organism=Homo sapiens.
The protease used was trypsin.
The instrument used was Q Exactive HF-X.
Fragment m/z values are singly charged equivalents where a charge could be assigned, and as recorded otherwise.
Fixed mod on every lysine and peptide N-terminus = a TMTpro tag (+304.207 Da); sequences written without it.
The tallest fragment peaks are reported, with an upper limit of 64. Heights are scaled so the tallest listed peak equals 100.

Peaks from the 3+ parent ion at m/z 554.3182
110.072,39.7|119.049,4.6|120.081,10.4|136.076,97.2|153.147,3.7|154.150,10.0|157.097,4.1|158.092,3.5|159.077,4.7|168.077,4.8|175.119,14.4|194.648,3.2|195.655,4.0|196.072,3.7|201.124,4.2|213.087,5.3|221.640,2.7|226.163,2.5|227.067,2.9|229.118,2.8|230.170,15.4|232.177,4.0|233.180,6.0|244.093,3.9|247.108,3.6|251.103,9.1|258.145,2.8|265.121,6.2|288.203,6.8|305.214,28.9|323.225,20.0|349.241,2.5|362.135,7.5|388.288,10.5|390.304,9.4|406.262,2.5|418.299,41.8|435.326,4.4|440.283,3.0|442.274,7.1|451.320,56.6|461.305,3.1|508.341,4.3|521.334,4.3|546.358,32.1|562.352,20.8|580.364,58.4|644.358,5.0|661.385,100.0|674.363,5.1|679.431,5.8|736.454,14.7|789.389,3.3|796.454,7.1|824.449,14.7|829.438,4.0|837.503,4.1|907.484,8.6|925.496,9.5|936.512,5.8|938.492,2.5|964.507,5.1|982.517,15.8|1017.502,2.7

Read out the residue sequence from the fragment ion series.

A precursor at m/z 554.3182 with charge 3+ means a neutral mass of 1659.933 Da.

y series read C-terminus first; origin at water plus a proton (19.018):
y1 451.320: +432.302 = K(+304.21)
y2 580.364: +129.044 = E
y3 679.431: +99.067 = V
y4 736.454: +57.023 = G
y5 837.503: +101.049 = T
MH+ - last y ion: 823.44 = a stretch of undetermined residues

Reading the b ions from the N-terminus, with a proton (1.007) as the start:
b1 418.299: +417.292 = L/I with the terminal +304.21
b2 546.358: +128.059 = Q
b3 661.385: +115.027 = D
b4 824.449: +163.064 = Y
b5 925.496: +101.047 = T
b6 982.517: +57.021 = G
The whole peptide (MH+ - H2O) lies 660.41 above the last b ion, matching a stretch of undetermined residues

The assignment is LQDYTGVEK, and calculation gives its mass as 1659.933 Da. The mass differences alone cannot distinguish L from I.

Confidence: 0.99
Peak annotations:
| m/z | ion |
|---|---|
| 136.08 | imm(Y) |
| 157.10 | GV internal |
| 159.08 | TG internal |
| 201.12 | VE-CO internal |
| 226.16 | y1++ |
| 229.12 | VE internal |
| 244.09 | QD internal |
| 247.11 | YT-H2O internal |
| 258.15 | TGV internal |
| 265.12 | YT internal |
| 305.21 | cleaved tag |
| 390.30 | a1 |
| 418.30 | b1 |
| 451.32 | y1 |
| 546.36 | b2 |
| 562.35 | y2-H2O |
| 580.36 | y2 |
| 644.36 | b3-NH3 |
| 661.39 | b3 |
| 679.43 | y3 |
| 736.45 | y4 |
| 796.45 | a4 |
| 824.45 | b4 |
| 837.50 | y5 |
| 907.48 | b5-H2O |
| 925.50 | b5 |
| 964.51 | b6-H2O |
| 982.52 | b6 |